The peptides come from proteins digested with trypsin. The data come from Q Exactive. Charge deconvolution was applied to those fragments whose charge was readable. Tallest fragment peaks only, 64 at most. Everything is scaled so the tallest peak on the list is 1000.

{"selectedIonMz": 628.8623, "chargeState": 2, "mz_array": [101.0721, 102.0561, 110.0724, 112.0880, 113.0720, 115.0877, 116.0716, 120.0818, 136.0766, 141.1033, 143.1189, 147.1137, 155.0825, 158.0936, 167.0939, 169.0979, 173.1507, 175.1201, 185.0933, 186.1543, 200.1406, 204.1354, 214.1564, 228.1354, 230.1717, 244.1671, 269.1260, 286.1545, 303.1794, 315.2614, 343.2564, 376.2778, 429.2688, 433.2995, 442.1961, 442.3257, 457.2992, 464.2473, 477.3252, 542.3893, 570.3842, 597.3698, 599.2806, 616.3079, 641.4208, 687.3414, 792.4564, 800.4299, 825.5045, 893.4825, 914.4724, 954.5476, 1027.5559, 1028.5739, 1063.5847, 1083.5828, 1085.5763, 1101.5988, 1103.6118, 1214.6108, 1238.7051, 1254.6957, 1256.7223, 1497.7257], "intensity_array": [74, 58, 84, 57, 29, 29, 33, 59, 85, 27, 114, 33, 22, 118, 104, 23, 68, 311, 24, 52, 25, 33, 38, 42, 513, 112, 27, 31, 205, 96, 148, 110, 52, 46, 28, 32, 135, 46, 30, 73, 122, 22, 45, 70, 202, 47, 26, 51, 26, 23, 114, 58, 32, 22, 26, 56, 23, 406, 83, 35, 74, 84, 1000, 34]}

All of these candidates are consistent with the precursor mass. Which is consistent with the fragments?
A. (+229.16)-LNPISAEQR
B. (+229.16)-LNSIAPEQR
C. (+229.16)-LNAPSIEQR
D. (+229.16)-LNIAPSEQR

Chosen: D ((+229.16)-LNIAPSEQR). The matched b and y ions number 8 for A, 8 for B, 8 for C and 12 for D.

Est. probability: 99%
Assigned peaks: 101.07 [imm. Q], 102.06 [imm. E], 112.09 [imm. R-17], 158.09 [y(1)-17], 175.12 [y(1)], 230.17 [intact tag], 286.15 [y(2)-17], 303.18 [y(2)], 315.26 [a(1)], 343.26 [b(1)], 442.20 [PSEQ internal], 457.30 [b(2)], 542.39 [a(3)], 570.38 [b(3)], 599.28 [y(5)-17], 616.31 [y(5)], 641.42 [b(4)], 687.34 [y(6)], 800.43 [y(7)], 825.50 [b(6)], 914.47 [y(8)], 954.55 [b(7)], 1256.72 [p]